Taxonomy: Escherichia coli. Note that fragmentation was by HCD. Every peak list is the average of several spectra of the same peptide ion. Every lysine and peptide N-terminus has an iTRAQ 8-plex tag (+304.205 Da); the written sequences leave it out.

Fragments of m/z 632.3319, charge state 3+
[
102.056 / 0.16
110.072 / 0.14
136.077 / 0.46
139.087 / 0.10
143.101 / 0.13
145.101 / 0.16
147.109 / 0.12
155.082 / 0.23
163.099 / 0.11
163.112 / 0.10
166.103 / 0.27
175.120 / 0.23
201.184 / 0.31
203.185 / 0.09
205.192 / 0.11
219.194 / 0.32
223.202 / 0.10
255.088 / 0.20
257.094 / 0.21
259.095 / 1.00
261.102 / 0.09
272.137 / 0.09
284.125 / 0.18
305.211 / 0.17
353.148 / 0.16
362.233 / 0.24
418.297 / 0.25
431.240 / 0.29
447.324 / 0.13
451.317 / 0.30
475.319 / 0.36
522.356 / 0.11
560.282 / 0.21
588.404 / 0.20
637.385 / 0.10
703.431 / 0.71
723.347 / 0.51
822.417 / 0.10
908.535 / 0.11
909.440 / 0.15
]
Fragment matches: 175.120 (y1 +R), 431.240 (y4 +AAN), 560.282 (y5 +E), 723.347 (y6 +Y), 822.417 (y7 +V), 909.440 (y8 +S), 362.233 (b1 +G), 475.319 (b2 +L), 588.404 (b3 +I), 703.431 (b4 +D), 272.137 (y2-NH3), 447.324 (a2), 155.082 (internal-PG), 284.125 (internal-PGE), 102.056 (E immonium), 136.077 (Y immonium), 305.211 (tag ion)
Interpretation: GLIDPGESVYEAANR 99%
Matched intensity: 49%
Bond coverage: 10 of 14
Protein: ADP compounds hydrolase NudE (nudE, P45799)
Protein positions: 80-94